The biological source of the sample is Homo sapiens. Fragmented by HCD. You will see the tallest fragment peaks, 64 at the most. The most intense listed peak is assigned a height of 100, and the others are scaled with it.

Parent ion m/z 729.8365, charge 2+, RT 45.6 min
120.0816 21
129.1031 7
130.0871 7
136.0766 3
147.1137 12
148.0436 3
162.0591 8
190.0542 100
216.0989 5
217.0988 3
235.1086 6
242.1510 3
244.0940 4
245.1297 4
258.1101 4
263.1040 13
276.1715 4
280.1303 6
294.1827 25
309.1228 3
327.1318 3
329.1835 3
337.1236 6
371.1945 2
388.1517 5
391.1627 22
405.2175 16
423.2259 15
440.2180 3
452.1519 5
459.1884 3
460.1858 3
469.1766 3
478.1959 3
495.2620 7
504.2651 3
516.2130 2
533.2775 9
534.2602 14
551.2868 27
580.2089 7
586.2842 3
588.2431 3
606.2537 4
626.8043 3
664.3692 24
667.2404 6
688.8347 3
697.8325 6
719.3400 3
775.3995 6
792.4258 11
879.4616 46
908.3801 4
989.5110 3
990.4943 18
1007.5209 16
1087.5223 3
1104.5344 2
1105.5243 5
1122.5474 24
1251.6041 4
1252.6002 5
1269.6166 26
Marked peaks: 190.0542 b1, 879.4616 y7, 551.2868 y4, 1269.6166 y10, 294.1827 y2, 664.3692 y5, 1122.5474 y9, 391.1627 FDQ internal, 120.0816 imm F, 990.4943 y8-NH3, 1007.5209 y8, 405.2175 y3-H2O, 423.2259 y3, 534.2602 y4-NH3, 263.1040 FD internal, 147.1137 y1, 792.4258 y6, 533.2775 y4-H2O, 162.0591 a1, 129.1031 y1-H2O, 580.2089 b4, 495.2620 y8-H2O++, 130.0871 y1-NH3, 667.2404 b5, 697.8325 precursor-CH4SO++, 775.3995 y6-NH3, 235.1086 FD-CO internal, 337.1236 b2, 1105.5243 y9-NH3, 216.0989 QS internal, 452.1519 b3, 388.1517 b3-CH4SO, 1252.6002 y10-NH3, 908.3801 b7, 258.1101 QE internal, 276.1715 y2-H2O, 1251.6041 y10-H2O, 244.0940 DQ internal, 242.1510 QI internal, 989.5110 y8-H2O, 459.1884 DQSQ internal, 626.8043 y10-NH3++, 478.1959 FDQS internal, 329.1835 SQI internal, 504.2651 y8++, 371.1945 IQE internal, 1104.5344 y9-H2O, 516.2130 b4-CH4SO
Call: [Acetyl]-M[Oxidation]FDQSQIQEFK, almost certain
Chemical formula: C64H95N15O22S
Calculated mass: 1457.6497 Da
Matched intensity: 92%
Stretches of unproven order: none